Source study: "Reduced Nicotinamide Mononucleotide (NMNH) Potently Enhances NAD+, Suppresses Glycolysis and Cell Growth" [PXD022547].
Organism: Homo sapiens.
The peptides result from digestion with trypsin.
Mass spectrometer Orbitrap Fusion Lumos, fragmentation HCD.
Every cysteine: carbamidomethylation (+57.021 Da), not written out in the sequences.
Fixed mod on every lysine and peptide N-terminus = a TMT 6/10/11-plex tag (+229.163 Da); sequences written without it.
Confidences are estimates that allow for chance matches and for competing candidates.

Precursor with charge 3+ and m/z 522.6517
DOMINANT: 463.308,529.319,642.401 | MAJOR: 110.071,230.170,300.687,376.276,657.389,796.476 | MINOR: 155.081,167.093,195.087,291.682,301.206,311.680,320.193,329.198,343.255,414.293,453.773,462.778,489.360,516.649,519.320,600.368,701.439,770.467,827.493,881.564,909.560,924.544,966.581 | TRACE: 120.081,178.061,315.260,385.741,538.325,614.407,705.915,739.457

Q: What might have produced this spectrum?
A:
  AIDLPGLGHSK (0.99)

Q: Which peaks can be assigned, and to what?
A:
* 110.071 = H immonium
* 155.081 = int. PG
* 167.093 = int. GH-CO
* 195.087 = int. GH
* 230.170 = intact tag
* 291.682 = y3-H2O++
* 300.687 = y3++
* 301.206 = b1
* 320.193 = y4-H2O++
* 329.198 = y4++
* 376.276 = y1
* 385.741 = y5++
* 414.293 = b2
* 453.773 = y7-H2O++
* 462.778 = y7++
* 463.308 = y2
* 516.649 = prec-H2O+++
* 519.320 = y8++
* 529.319 = b3
* 600.368 = y3
* 614.407 = a4
* 642.401 = b4
* 657.389 = y4
* 739.457 = b5
* 770.467 = y5
* 796.476 = b6
* 827.493 = y6
* 881.564 = a7
* 909.560 = b7
* 924.544 = y7
* 966.581 = b8

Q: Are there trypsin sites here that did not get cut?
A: The peptide contains none.

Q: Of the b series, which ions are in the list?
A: b1, b2, b3, b4, b5, b6, b7 and b8.